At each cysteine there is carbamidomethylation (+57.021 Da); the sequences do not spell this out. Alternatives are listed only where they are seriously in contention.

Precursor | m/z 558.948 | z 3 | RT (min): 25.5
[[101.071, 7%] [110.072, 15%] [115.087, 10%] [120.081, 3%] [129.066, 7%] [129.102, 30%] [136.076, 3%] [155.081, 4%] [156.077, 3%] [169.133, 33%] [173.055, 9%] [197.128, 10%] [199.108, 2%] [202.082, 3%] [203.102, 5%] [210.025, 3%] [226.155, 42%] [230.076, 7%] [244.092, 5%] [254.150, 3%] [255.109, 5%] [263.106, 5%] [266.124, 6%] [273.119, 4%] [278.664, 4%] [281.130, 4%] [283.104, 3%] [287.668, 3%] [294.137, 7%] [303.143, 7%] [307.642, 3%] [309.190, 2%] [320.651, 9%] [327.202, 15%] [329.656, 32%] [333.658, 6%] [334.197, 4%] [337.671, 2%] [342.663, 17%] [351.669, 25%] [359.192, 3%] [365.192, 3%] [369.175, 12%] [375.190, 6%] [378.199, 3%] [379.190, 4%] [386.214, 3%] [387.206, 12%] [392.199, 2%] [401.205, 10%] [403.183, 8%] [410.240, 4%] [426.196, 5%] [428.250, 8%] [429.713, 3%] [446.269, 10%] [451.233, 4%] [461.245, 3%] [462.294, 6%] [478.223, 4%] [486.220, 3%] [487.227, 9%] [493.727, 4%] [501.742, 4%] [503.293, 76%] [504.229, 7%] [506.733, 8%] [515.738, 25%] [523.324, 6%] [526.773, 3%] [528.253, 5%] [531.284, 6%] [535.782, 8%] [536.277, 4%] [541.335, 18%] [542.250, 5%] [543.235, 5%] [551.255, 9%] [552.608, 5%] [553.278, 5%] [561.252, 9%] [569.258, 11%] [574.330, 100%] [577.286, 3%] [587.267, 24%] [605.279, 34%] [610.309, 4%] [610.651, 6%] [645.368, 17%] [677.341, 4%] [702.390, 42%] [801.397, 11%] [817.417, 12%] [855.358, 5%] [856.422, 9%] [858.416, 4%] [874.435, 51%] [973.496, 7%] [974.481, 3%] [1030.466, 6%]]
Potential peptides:
1. GAHHTTPVGDGAAGTRGL (confidence 99%)
PTMs: none
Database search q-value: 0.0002
Source protein: Transmembrane protein 41B (TMEM41B, Q5BJD5)
Position in protein: 13-30
Protein's organism: Homo sapiens
Labelled peaks:
- y6, 574.33
- y5, 503.29
- y10, 874.44
- y8, 702.39
- b6, 605.28
- int(PV-CO), 169.13
- b11²⁺, 515.74
- b7²⁺, 351.67
- b6-H2O, 587.27
- y7, 645.37
- b7-H2O²⁺, 342.66
- immonium H, 110.07
- y9, 817.42
- int(PVGD), 369.18
- b8, 801.40
- y4, 446.27
- int(PV), 197.13
- b8²⁺, 401.21
- b10²⁺, 487.23
- int(GD), 173.06
- b12²⁺, 551.26
- y10-H2O, 856.42
- b11-H2O²⁺, 506.73
- b4, 403.18
- y12²⁺, 535.78
- int(GDG), 230.08
- y11, 973.50
- b2, 129.07
- a2, 101.07
- b6²⁺, 303.14
- b6-H2O²⁺, 294.14
- b5, 504.23
- a4, 375.19
- b11, 1030.47
- b3, 266.12
- int(TT), 203.10
- b12-H2O²⁺, 542.25
- precursor-NH3³⁺, 553.28
- int(PVGDG), 426.20
- int(DGA), 244.09
- b9, 858.42
- y6-H2O²⁺, 278.66
- b10-H2O²⁺, 478.22
- b9²⁺, 429.71
- int(PVG), 254.15
- int(AGTR), 386.21
- y6²⁺, 287.67
- y12-H2O²⁺, 526.77
- a6, 577.29
- b5-H2O, 486.22
- b8-H2O²⁺, 392.20
- int(TP), 199.11

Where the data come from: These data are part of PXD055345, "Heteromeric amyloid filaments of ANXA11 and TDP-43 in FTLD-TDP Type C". Sample source (organism): Homo sapiens. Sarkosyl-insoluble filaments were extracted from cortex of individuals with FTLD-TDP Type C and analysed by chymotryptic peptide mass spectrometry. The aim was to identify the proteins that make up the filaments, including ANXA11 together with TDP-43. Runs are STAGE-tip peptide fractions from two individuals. Conditions of this sample: material: prefrontal cortex, sarkosyl-insoluble filament extract; clinical group: FTLD-TDP type C; extract: sarkosyl-insoluble, chymotrypsin digest; fraction: 2. Protease: chymotrypsin. Acquired on Q Exactive Plus with HCD.